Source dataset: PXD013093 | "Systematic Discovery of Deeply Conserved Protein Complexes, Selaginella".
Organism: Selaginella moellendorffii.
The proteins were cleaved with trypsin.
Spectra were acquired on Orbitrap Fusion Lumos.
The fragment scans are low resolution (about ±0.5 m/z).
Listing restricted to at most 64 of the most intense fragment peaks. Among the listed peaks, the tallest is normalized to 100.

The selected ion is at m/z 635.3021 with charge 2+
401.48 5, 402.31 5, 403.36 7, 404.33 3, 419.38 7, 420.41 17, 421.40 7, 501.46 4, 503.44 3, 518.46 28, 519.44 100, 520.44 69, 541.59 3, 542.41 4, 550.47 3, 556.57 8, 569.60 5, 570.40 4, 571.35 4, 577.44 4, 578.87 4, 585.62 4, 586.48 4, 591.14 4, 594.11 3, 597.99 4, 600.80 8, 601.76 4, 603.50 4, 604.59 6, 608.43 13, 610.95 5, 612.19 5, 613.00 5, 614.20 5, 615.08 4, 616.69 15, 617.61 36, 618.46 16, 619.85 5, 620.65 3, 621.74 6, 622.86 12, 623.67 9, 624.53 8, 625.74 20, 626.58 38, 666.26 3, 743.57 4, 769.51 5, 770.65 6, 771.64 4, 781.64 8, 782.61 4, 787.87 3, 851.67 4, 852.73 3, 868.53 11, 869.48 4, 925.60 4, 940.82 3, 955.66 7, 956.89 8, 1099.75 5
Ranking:
- LGGSSSDSFSTPK (strong)
Mods: none
Elemental formula: C53H84N14O22
Theoretical neutral mass: 1268.5885 Da
Error: +0.9 ppm
Bond coverage: 6 of 12
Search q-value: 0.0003
Neutral mass: 1268.590 Da
What each peak is: {"y(7)": 781.64, "y(8)": 868.53, "y(9)": 955.66, "y(11)": 1099.75, "b(5)": 402.31, "b(7)": 604.59, "b(10)": 925.60, "y(8)-NH3": 851.67, "parent-H2O++": 626.58, "y(7) isotope": 782.61, "y(8) isotope": 869.48}